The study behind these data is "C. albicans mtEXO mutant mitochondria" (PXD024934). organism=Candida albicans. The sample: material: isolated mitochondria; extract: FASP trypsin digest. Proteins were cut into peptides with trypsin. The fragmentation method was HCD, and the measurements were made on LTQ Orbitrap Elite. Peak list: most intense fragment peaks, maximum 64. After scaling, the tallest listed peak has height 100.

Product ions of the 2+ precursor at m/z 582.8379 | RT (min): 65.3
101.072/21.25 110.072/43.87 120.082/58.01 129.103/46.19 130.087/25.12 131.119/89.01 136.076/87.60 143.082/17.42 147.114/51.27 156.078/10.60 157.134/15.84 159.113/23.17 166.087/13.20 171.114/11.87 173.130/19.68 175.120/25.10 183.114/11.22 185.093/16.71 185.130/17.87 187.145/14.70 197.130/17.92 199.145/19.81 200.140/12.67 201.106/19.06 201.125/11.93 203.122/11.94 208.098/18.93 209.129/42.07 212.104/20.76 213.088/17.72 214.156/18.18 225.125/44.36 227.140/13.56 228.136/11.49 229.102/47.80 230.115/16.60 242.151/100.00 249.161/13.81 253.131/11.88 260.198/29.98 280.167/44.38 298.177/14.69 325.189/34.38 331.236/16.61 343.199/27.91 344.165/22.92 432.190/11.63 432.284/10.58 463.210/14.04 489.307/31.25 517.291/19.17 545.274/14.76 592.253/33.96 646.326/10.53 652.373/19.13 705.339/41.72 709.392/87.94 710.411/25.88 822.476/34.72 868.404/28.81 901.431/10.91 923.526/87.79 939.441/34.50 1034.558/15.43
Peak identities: 147.114 (y1), 260.198 (y2), 331.236 (y3), 432.284 (y4), 489.307 (y5), 652.373 (y6), 709.392 (y7), 822.476 (y8), 923.526 (y9), 242.151 (b2), 343.199 (b3), 129.103 (y1-H2O), 130.087 (y1-NH3), 1034.558 (y10-NH3), 517.291 (y10-H2O^2), 225.125 (b2-NH3), 325.189 (b3-H2O), 214.156 (a2), 157.134 (int AL-CO), 171.114 (int IG), 185.130 (int AL), 212.104 (int QT-H2O), 230.115 (int QT), 101.072 (imm. Q), 136.076 (imm. Y)
Peptide matches:
  IQTIGYGTALK - 0.99
Molecular formula: C53H89N13O16 | Mass error: +5.3 ppm | Intensity explained: 49% | Bonds covered: 9 of 10 | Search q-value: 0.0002 | Protein match: ER oxidoreductin (ERO1, A0A1D8PER8)